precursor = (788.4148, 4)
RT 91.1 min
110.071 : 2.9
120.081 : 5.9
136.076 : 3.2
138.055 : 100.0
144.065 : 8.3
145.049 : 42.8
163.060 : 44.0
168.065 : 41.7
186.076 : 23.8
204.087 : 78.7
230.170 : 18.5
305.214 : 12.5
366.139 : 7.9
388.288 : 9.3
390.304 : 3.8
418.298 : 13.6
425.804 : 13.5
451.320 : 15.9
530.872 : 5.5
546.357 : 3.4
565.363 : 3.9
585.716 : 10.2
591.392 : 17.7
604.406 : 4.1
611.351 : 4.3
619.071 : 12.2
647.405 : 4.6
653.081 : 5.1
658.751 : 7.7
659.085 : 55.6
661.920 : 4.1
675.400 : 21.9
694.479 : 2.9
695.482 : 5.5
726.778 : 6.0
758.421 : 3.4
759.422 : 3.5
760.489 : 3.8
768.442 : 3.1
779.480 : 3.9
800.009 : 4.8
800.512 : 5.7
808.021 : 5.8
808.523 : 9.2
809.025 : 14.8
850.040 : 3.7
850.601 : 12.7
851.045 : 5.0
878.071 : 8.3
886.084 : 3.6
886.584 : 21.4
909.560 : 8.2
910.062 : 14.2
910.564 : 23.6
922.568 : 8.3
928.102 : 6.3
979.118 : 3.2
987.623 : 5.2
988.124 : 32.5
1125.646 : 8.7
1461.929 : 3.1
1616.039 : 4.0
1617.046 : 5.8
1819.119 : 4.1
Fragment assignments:
| m/z | ion |
|---|---|
| 138.055 | ox HexNAc fragment |
| 204.087 | ox HexNAc |
| 659.085 | Y1+++ |
| 168.065 | ox HexNAc-2H2O |
| 988.124 | Y1++ |
| 186.076 | ox HexNAc-H2O |
| 886.584 | Y0++ |
| 591.392 | Y0+++ |
| 451.320 | y1 |
| 418.298 | b1 |
| 425.804 | b2++ |
| 850.601 | b2 |
| 305.214 | cleaved tag |
| 144.065 | ox HexNAc fragment |
| 922.568 | y5 |
| 366.139 | ox HexHexNAc |
| 726.778 | Y2+++ |
| 120.081 | imm F |
| 530.872 | b4++ |
| 604.406 | b5++ |
| 565.363 | y2 |
| 390.304 | a1 |
Best hit: (+304.21)-LK(+304.21)PLFN(+1378.48)K(+304.21), fairly confident, 90%
Modifications: a TMTpro tag on the N-terminus, a TMTpro tag on K2, an N-glycan of composition HexNAc2Hex6 on N6 and a TMTpro tag on K7; Monoisotopic mass: 3149.6299 Da; Explained intensity: 57%; Backbone bonds with an ion: 5 of 6; Observed mass: 3149.630 Da; Residues the ladder does not order: P3-L4

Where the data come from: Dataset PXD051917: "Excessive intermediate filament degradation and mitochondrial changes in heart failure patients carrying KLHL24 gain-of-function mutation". Species of origin: Homo sapiens. Proteolysis was carried out with trypsin. How were the spectra acquired? On Orbitrap Exploris 480, using HCD.